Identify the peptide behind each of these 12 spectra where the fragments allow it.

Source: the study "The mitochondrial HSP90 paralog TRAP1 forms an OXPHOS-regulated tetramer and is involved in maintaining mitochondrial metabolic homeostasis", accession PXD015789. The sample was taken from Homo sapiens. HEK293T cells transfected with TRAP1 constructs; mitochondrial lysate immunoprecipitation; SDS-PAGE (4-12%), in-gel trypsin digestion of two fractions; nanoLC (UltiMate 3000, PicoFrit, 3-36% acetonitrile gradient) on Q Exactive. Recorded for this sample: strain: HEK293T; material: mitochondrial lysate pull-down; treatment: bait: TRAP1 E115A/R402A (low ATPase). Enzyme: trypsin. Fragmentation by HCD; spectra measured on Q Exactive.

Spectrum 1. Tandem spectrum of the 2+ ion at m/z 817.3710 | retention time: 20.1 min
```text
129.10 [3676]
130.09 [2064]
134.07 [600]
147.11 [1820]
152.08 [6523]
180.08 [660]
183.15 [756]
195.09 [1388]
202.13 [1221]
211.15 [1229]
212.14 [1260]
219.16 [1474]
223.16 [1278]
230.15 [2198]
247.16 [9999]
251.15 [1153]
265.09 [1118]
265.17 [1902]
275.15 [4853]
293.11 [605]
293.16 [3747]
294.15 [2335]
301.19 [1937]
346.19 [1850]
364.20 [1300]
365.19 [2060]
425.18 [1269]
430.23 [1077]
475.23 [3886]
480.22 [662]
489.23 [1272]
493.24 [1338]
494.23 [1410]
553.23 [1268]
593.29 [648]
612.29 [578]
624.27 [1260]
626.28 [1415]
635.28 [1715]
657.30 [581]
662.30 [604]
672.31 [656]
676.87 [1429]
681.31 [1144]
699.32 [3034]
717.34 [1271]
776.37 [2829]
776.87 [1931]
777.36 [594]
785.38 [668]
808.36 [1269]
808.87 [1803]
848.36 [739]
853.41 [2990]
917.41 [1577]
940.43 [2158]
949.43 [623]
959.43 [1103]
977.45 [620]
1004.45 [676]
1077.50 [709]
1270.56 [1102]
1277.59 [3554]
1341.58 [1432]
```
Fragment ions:
y1+ 147.11
y2+ 294.15
y3+ 365.19
y4+ 494.23
y5+ 657.30
y7+ 917.41
y8+ 1004.45
y10+ 1270.56
y11+ 1341.58
b1+ 180.08
b2+ 293.16
b3+ 364.20
b4+ 493.24
b6+ 717.34
b8+ 977.45
b8++ 489.23
b10++ 635.28
y1-H2O+ 129.10
y1-NH3+ 130.09
y2-CH4SO+ 230.15
y3-CH4SO+ 301.19
y4-CH4SO+ 430.23
y5-CH4SO+ 593.29
y7-CH4SO+ 853.41
y9-CH4SO+ 1077.50
y11-CH4SO+ 1277.59
y11-H2O++ 662.30
b2-H2O+ 275.15
b3-H2O+ 346.19
b4-H2O+ 475.23
b5-H2O+ 612.29
b6-H2O+ 699.32
b8-H2O+ 959.43
b8-H2O++ 480.22
b10-H2O++ 626.28
a1+ 152.08
a2+ 265.17
p-CH4SO++ 785.38
p-H2O++ 808.36
p-NH3++ 808.87
internal-YE 293.11
internal-AEHS 425.18
internal-PYYE 553.23
internal-PYYEA 624.27
Matches: {"[Acetyl]-HLAEHSPYYEAM[Oxidation]K": "high"}
Matched intensity: 70%; Protein's organism: Homo sapiens

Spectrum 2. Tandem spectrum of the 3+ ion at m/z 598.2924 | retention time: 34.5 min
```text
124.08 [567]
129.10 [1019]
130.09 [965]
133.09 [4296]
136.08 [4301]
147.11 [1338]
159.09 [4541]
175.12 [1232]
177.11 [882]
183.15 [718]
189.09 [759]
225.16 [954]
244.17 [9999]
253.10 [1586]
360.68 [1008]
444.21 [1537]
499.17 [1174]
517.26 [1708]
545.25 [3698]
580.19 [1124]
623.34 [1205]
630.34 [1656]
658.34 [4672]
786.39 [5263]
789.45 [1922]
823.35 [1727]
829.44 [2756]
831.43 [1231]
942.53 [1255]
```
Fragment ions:
y1+ 147.11
y2+ 244.17
y6+ 823.35
b3+ 444.21
b4+ 545.25
b5+ 658.34
b6+ 786.39
y1-H2O+ 129.10
y1-NH3+ 130.09
a4+ 517.26
a5+ 630.34
internal-WM[Oxidation]MD 580.19
imm W 159.09
Matches: {"[Acetyl]-RMNTLQAIWM[Oxidation]MDPK": "low", "[Acetyl]-RMNTLQAIWMM[Oxidation]DPK": "low"}
Protein's organism: Homo sapiens

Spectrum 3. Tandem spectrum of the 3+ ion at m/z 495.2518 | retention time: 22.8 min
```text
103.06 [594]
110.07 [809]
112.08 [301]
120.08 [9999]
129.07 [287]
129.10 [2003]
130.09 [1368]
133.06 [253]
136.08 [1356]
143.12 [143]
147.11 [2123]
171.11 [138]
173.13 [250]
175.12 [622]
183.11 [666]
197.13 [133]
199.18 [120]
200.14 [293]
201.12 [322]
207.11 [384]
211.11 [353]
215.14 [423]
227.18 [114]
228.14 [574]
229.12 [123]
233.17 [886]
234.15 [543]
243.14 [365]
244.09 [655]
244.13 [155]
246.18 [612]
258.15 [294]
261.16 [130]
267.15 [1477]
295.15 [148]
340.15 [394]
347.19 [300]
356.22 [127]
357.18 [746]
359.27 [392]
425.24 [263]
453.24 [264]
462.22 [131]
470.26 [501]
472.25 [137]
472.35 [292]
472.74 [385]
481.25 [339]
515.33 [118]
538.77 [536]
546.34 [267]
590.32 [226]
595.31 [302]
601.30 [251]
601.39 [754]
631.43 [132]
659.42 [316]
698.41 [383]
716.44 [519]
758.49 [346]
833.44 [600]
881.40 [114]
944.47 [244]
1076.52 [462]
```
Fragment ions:
y1+ 147.11
y3+ 347.19
y4+ 462.22
y5+ 590.32
y7+ 833.44
y8++ 481.25
y9+ 1076.52
y9++ 538.77
y10++ 595.31
b2+ 295.15
y1-H2O+ 129.10
y1-NH3+ 130.09
y2-H2O+ 258.15
y8-NH3+ 944.47
y8-H2O++ 472.25
y8-NH3++ 472.74
a2+ 267.15
internal-ID-CO 201.12
internal-ID 229.12
internal-FI-CO 233.17
internal-DQ 244.09
internal-SK[Formyl] 244.13
internal-FI 261.16
internal-IDQ 357.18
imm F 120.08
Matches: {"FFIDQSK[Formyl]KDAEK": "moderate", "FFIDQS[Formyl]KKDAEK": "very low", "FFIDQSKK[Formyl]DAEK": "very low"}
Protein's organism: Homo sapiens

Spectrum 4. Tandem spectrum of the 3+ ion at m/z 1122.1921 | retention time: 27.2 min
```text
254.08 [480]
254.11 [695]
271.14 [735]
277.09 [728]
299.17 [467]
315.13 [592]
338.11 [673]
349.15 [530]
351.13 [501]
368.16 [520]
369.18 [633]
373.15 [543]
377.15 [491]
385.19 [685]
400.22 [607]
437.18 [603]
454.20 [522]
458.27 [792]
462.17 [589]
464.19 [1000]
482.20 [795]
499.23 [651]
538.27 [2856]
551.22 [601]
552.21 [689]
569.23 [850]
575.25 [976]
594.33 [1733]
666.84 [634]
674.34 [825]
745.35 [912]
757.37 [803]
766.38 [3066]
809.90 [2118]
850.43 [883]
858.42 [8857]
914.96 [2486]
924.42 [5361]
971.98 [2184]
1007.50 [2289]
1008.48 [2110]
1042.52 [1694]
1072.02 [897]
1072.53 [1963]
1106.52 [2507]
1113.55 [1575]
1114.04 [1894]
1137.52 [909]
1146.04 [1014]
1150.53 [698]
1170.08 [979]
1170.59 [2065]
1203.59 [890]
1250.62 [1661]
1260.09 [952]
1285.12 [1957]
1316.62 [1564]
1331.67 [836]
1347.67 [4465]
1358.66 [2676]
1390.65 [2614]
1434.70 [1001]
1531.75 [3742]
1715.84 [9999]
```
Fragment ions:
y4+ 538.27
y8+ 924.42
y11+ 1250.62
y12+ 1347.67
y12++ 674.34
y13+ 1434.70
y14+ 1531.75
y14++ 766.38
y15++ 809.90
y16+ 1715.84
y16++ 858.42
y17++ 914.96
y18++ 971.98
y19++ 1007.50
y20++ 1072.02
y24++ 1316.62
b3+ 271.14
b4+ 385.19
b5+ 499.23
y8-NH3++ 454.20
y14-H2O++ 757.37
b3-NH3+ 254.11
b4-NH3+ 368.16
b5-NH3+ 482.20
b6-NH3+ 569.23
internal-M[Oxidation]E 277.09
internal-ANL 299.17
internal-EAN 315.13
internal-NSF 349.15
internal-PSPS 369.18
internal-GNNS 373.15
internal-FND 377.15
internal-M[Oxidation]EAN 462.17
internal-PSPSPK 594.33
y20++ iso1 1072.53
Matches: {"NVGNNSFNDIM[Oxidation]EANLPSPSPKPTPSSDM[Dioxidation]TVR": "high"}
Matched intensity: 66%; Protein's organism: Homo sapiens

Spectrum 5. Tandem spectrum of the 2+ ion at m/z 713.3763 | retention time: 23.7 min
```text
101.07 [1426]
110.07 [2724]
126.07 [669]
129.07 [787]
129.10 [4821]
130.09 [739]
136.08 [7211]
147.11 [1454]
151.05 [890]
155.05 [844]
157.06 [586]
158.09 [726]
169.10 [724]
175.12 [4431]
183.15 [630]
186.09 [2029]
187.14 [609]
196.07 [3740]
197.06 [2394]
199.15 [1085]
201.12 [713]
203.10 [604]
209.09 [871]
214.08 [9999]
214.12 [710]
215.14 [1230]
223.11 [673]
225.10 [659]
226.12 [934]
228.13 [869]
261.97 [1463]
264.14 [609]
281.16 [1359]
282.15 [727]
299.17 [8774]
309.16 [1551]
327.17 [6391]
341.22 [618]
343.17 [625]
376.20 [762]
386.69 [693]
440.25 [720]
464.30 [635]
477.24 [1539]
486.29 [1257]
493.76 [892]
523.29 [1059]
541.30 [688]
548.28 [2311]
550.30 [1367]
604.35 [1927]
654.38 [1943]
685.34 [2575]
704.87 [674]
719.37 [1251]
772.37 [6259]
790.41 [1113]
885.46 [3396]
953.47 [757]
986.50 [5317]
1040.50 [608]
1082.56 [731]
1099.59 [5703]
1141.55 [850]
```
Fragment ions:
y1+ 175.12
y3+ 376.20
y4+ 477.24
y5+ 548.28
y6+ 685.34
y6++ 343.17
y7+ 772.37
y7++ 386.69
y8+ 885.46
y9+ 986.50
y9++ 493.76
y10+ 1099.59
y10++ 550.30
b1+ 157.06
b2+ 214.08
b3+ 327.17
b4+ 440.25
b5+ 541.30
b6+ 654.38
y1-NH3+ 158.09
y10-NH3+ 1082.56
b2-H2O+ 196.07
b2-NH3+ 197.06
b3-H2O+ 309.16
b5-H2O+ 523.29
a1+ 129.07
a2+ 186.09
a3+ 299.17
p-NH3++ 704.87
internal-LT-CO 187.14
internal-IS 201.12
internal-LT 215.14
internal-SH 225.10
imm H 110.07
Matches: {"[Acetyl]-NGILTISHATSNR": "high"}
Matched intensity: 69%; Protein's organism: Homo sapiens

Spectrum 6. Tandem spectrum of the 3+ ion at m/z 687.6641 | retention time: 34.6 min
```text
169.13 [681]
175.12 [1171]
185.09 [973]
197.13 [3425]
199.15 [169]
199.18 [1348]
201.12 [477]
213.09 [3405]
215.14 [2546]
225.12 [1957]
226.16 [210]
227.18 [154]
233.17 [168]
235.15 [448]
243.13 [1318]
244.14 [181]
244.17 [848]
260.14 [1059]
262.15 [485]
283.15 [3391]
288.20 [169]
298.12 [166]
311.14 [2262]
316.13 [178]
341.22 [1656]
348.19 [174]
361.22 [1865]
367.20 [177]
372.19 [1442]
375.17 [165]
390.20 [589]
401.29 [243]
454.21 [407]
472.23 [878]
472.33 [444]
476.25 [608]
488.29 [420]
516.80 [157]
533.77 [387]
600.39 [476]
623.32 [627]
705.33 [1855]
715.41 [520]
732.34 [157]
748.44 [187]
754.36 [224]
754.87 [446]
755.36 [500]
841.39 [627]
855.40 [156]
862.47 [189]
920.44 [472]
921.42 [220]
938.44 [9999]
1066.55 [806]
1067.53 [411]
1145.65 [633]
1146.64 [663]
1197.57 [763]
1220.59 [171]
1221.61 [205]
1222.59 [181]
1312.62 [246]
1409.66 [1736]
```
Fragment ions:
y1+ 175.12
y2+ 262.15
y3+ 361.22
y4+ 476.25
y5+ 623.32
y6+ 754.36
y7+ 841.39
y8+ 938.44
y9+ 1066.55
y9++ 533.77
y10+ 1197.57
y12+ 1409.66
y12++ 705.33
y13++ 754.87
b2+ 243.13
b3+ 390.20
y2-H2O+ 244.14
y8-H2O+ 920.44
y8-NH3+ 921.42
b2-H2O+ 225.12
b3-H2O+ 372.19
a2+ 215.14
internal-VP-CO 169.13
internal-PS 185.09
internal-VP 197.13
internal-PD 213.09
internal-KP 226.16
internal-MK 260.14
internal-FY-CO 283.15
internal-FY 311.14
internal-PSM 316.13
internal-DMK 375.17
internal-PDMK 472.23
y13++ iso1 755.36
Matches: {"[Acetyl]-SIFYVPDMKPSMFDVSR": "high"}
Matched intensity: 80%; Protein's organism: Homo sapiens

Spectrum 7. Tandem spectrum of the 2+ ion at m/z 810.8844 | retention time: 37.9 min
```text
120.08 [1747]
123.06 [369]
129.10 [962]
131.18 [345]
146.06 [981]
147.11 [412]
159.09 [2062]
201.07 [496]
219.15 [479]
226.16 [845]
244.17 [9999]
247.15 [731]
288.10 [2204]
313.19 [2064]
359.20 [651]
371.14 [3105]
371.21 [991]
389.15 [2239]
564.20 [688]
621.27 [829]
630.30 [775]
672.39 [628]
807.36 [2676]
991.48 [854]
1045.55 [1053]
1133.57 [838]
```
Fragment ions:
y1+ 147.11
y2+ 244.17
y3+ 359.20
y5+ 621.27
y6+ 807.36
y8+ 991.48
b2+ 288.10
b3+ 389.15
b5+ 630.30
y1-H2O+ 129.10
y2-H2O+ 226.16
b3-H2O+ 371.14
a1+ 146.06
internal-LQA 313.19
internal-AIW 371.21
imm W 159.09
Matches: {"[Acetyl]-MNTLQAIWMMDPK": "high"}
Matched intensity: 81%; Protein's organism: Homo sapiens

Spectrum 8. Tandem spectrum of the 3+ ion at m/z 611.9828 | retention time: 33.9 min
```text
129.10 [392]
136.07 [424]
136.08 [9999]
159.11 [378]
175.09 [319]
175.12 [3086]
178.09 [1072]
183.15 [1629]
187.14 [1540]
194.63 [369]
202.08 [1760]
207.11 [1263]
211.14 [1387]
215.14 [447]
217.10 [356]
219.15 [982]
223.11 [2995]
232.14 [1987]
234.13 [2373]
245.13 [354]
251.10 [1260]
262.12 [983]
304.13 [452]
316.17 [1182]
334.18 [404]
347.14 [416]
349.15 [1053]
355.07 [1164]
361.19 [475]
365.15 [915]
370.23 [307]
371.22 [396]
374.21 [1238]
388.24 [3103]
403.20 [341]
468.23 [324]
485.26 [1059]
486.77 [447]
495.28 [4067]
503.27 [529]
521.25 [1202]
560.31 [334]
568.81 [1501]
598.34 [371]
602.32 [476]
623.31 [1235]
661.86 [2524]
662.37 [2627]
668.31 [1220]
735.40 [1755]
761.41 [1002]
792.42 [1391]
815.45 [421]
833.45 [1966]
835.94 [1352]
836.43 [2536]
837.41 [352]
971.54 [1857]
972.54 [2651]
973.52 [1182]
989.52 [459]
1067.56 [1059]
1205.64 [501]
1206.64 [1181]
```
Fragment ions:
y1+ 175.12
y3+ 388.24
y3++ 194.63
y4+ 503.27
y8++ 495.28
y9++ 568.81
y11++ 661.86
y12++ 735.40
y13++ 792.42
y14++ 835.94
b2+ 251.10
b3+ 365.15
y3-H2O+ 370.23
y3-NH3+ 371.22
y4-H2O+ 485.26
y8-NH3+ 972.54
y8-NH3++ 486.77
y10-H2O+ 1205.64
y10-NH3+ 1206.64
b3-H2O+ 347.14
a2+ 223.11
internal-PL-CO 183.15
internal-SN 202.08
internal-PL 211.14
internal-NF-CO 234.13
internal-FP 245.13
internal-NF 262.12
internal-FVS-H2O 316.17
internal-FVS 334.18
internal-SNF 349.15
internal-NFV 361.19
internal-PLY 374.21
internal-PLYLN[Deamidated] 602.32
imm Y 136.08
y11++ iso1 662.37
Matches: {"YSNFVSFPLYLN[Deamidated]GRR": "high"}
Matched intensity: 68%; Protein's organism: Homo sapiens

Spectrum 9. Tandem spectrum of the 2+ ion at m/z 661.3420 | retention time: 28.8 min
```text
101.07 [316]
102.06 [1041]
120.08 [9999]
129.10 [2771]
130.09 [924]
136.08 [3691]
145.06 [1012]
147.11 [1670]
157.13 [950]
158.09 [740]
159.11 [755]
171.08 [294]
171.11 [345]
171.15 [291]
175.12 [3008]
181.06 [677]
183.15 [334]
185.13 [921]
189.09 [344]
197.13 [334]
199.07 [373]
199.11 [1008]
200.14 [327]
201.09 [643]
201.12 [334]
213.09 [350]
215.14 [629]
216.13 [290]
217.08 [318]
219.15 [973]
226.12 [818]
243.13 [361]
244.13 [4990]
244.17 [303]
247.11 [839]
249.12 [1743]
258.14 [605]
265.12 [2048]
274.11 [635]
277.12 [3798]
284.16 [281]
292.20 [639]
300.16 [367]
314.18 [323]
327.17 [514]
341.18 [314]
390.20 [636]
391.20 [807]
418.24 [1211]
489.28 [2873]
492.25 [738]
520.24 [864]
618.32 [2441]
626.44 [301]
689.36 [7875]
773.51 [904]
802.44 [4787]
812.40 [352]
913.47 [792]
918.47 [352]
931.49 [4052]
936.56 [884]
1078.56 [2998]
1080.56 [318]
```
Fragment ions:
y1+ 175.12
y4+ 418.24
y5+ 489.28
y6+ 618.32
y7+ 689.36
y8+ 802.44
y9+ 931.49
y10+ 1078.56
b2+ 145.06
b3+ 244.13
b4+ 391.20
b5+ 520.24
y1-NH3+ 158.09
y3-NH3+ 314.18
y9-H2O+ 913.47
b3-H2O+ 226.12
a3+ 216.13
a5+ 492.25
internal-IA-CO 157.13
internal-IA 185.13
internal-AE 201.09
internal-EI-CO 215.14
internal-EI 243.13
internal-FE-CO 249.12
internal-FE 277.12
internal-FEI 390.20
imm E 102.06
imm F 120.08
Matches: {"SGVFEIAEASGVR": "very high"}
Matched intensity: 70%; Protein's organism: Homo sapiens; Termini: one end was not made by the enzyme

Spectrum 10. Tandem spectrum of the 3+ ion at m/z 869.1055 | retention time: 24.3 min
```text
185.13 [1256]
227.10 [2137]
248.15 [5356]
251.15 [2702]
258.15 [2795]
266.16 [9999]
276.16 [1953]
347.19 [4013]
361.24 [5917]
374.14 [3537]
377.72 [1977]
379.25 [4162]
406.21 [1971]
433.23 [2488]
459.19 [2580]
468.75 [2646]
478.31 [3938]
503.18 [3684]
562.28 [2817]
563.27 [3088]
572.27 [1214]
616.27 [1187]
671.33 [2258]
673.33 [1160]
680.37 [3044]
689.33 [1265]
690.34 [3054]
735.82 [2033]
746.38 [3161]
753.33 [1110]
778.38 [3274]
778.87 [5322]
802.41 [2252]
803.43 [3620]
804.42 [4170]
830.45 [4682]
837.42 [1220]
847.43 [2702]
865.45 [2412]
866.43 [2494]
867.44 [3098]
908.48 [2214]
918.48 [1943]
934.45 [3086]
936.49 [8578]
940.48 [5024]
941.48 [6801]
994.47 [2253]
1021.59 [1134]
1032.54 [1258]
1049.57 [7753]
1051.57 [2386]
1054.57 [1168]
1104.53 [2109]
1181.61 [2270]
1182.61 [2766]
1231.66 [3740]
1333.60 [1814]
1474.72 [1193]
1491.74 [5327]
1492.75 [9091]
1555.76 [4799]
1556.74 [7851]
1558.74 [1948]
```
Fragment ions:
y2+ 276.16
y3+ 347.19
y5+ 562.28
y6+ 690.34
y7+ 803.43
y8+ 940.48
y10+ 1182.61
y13+ 1555.76
y13++ 778.38
y16++ 934.45
b2+ 266.16
b3+ 379.25
b4+ 478.31
b6+ 680.37
b8+ 865.45
b8++ 433.23
b9+ 936.49
b9++ 468.75
b10+ 1049.57
y2-H2O+ 258.15
y6-NH3+ 673.33
y13-CH4SO+ 1491.74
y13-CH4SO++ 746.38
y20-H2O++ 1104.53
b2-H2O+ 248.15
b3-H2O+ 361.24
b8-H2O+ 847.43
b9-H2O+ 918.48
b10-NH3+ 1032.54
internal-AL 185.13
internal-PE 227.10
internal-IH 251.15
internal-PEM[Oxidation] 374.14
internal-PEM[Oxidation]E 503.18
internal-PEM[Oxidation]EI 616.27
internal-PEM[Oxidation]EIH 753.33
y8+ iso1 941.48
y13-CH4SO+ iso1 1492.75
Matches: {"HKLVSDGQALPEM[Oxidation]EIHLQTNAEK selected as M+1": "low", "HKLVSDGQALPEM[Oxidation]EIHLQTN[Deamidated]AEK": "very low"}

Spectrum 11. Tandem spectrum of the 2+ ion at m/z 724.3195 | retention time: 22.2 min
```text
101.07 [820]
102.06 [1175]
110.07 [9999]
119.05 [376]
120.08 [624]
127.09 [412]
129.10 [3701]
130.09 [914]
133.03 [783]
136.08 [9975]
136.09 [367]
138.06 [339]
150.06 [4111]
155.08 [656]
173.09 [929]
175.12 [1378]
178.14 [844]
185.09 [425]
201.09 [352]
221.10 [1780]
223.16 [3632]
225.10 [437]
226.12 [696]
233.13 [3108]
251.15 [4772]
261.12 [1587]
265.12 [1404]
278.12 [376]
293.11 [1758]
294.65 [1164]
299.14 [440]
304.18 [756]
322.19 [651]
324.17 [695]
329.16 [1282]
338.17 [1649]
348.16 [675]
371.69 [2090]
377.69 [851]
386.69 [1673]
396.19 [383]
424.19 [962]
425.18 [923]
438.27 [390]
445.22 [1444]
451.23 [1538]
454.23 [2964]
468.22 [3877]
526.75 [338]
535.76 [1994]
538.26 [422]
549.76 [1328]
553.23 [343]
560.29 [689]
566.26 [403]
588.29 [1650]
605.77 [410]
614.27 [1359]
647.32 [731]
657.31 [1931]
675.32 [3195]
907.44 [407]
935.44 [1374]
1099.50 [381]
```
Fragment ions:
y1+ 150.06
y2+ 221.10
b2+ 251.15
b3+ 322.19
b4+ 451.23
b5+ 588.29
b6+ 675.32
b6++ 338.17
b7++ 386.69
b8+ 935.44
b8++ 468.22
b9++ 549.76
b10++ 614.27
b3-H2O+ 304.18
b6-H2O+ 657.31
b6-H2O++ 329.16
b7-H2O++ 377.69
a2+ 223.16
a5+ 560.29
a8+ 907.44
internal-AE-CO 173.09
internal-SP 185.09
internal-AE 201.09
internal-HS 225.10
internal-PY-CO 233.13
internal-PY 261.12
internal-YE-CO 265.12
internal-YE 293.11
internal-SPY 348.16
internal-PYY 424.19
internal-AEHS 425.18
internal-PYYE 553.23
imm E 102.06
imm H 110.07
imm Y 136.08
Matches: {"HLAEHSPYYEAM": "very high"}
Matched intensity: 73%; Protein's organism: Homo sapiens; Termini: one end was not made by the enzyme

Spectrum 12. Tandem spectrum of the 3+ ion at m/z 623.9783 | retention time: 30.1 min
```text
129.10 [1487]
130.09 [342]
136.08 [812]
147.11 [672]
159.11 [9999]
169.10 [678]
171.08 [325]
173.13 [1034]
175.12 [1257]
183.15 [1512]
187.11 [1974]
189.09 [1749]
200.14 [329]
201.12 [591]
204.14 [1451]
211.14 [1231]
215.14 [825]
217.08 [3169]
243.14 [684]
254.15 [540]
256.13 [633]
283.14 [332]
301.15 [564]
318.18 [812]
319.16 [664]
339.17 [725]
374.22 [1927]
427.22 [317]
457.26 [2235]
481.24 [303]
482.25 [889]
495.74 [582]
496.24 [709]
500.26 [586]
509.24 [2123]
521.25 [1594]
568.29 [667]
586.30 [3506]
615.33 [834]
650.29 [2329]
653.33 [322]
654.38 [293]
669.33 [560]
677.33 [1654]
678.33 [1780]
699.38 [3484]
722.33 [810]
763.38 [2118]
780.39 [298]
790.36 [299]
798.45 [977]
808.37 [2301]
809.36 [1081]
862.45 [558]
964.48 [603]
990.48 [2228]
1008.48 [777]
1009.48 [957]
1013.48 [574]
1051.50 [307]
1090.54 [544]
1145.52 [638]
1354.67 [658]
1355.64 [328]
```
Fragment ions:
y1+ 175.12
y4+ 374.22
y5+ 521.25
y6+ 650.29
y7+ 763.38
y8+ 862.45
y9++ 482.25
y14+++ 500.26
b4+ 509.24
b6+ 677.33
b6++ 339.17
b7+ 808.37
b9+ 1008.48
y5-CH4SO+ 457.26
y6-CH4SO+ 586.30
y7-CH4SO+ 699.38
y8-CH4SO+ 798.45
b7-H2O+ 790.36
b9-H2O+ 990.48
b9-H2O++ 495.74
a2+ 243.14
a4+ 481.24
b9-H2O++ iso1 496.24
b9+ iso1 1009.48
Matches: {"[Acetyl]-LDTHPAMVTVLEM[Oxidation]GAAR": "moderate"}